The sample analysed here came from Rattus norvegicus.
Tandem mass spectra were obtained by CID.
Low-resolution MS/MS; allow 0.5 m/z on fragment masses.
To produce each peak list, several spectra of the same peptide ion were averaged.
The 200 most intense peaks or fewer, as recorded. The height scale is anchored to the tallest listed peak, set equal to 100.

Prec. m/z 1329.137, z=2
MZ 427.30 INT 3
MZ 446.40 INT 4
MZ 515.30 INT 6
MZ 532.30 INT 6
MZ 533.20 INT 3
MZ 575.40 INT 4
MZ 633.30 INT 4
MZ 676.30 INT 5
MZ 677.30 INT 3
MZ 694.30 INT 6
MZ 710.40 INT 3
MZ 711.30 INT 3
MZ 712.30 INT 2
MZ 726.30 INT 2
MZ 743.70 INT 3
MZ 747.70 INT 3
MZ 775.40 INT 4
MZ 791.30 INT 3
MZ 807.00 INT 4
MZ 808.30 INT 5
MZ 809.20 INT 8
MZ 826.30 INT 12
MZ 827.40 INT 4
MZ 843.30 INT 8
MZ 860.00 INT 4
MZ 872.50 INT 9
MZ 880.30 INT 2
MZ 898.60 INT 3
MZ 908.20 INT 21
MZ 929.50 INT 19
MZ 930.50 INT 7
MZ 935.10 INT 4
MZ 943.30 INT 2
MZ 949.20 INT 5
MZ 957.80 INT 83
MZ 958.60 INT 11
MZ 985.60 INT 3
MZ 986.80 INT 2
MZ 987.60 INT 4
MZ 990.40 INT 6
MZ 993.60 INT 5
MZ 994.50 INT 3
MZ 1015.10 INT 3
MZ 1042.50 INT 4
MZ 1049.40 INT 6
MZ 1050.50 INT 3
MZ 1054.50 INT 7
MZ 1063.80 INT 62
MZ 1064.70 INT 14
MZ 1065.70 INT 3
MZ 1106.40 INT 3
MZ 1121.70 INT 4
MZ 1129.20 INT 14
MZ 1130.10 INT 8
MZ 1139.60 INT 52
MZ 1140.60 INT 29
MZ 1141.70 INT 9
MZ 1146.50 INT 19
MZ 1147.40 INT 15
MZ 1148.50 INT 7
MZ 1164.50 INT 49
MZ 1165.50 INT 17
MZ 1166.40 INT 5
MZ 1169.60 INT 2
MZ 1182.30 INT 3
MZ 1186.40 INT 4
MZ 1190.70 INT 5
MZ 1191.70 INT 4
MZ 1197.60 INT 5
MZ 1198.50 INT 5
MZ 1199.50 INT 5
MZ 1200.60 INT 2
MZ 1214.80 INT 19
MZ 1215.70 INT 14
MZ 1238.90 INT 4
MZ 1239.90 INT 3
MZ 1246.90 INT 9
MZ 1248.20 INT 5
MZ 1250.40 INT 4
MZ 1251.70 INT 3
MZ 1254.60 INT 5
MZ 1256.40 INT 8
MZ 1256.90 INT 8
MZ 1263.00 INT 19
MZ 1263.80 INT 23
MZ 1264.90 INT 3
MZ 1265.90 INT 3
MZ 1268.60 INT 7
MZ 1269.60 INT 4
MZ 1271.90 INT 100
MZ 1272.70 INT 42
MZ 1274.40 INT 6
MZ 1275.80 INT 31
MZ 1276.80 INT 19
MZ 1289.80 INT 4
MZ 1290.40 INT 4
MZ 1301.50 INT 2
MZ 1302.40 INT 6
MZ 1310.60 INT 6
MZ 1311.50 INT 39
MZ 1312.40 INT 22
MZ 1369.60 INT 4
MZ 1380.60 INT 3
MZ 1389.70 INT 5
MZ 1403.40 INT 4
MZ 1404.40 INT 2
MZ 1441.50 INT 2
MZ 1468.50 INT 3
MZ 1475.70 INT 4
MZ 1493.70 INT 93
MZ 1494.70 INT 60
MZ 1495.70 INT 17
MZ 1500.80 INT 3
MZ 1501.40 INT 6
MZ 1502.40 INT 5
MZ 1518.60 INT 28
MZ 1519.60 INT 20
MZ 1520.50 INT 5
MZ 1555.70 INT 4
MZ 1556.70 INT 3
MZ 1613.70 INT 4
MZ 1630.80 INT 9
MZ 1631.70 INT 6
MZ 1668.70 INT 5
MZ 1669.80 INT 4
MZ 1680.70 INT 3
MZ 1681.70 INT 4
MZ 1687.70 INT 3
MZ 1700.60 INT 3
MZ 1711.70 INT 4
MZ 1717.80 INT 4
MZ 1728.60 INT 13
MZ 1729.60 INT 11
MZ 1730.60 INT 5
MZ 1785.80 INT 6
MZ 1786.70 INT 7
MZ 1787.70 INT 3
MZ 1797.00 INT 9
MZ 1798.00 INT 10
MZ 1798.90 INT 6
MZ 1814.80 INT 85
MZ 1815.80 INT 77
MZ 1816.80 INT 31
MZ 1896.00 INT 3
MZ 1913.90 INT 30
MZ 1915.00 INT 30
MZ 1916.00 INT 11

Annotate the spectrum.
ion	m/z
y4	575.40
y6	775.40
y7	872.50
y8	929.50
y9	1042.50
y10	1139.60
y11	1268.60
y13	1493.70
y14	1630.80
y15	1717.80
y16	1814.80
y16++	908.20
y17	1913.90
y17++	957.80
y19++	1063.80
y20++	1129.20
y22++	1214.80
y23++	1271.90
b8	843.30
b11	1164.50
b14	1518.60
b16	1728.60
b17	1785.80
y13-H2O	1475.70
y17-H2O	1896.00
b8-NH3	826.30
b11-H2O	1146.50
b16-NH3	1711.70
b8-NH3 isotope	827.40
y8 isotope	930.50
y10 isotope	1140.60
b11 isotope	1165.50
y11 isotope	1269.60
y13 isotope	1494.70
b14 isotope	1519.60
y14 isotope	1631.70
b16 isotope	1729.60
b17 isotope	1786.70
y16 isotope	1815.80
y17 isotope	1915.00

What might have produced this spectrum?
DNGNMPDVPSHPQEPLGPSLEWLK (99%)

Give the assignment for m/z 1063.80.
The peak at m/z 1063.80 comes from y19++, that is, the last 19 residues (PDVPSHPQEPLGPSLEWLK), charge 2+.

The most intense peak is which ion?
The peak at m/z 1271.90 is assigned to y23++, which represents the last 23 residues (NGNMPDVPSHPQEPLGPSLEWLK), charge 2+.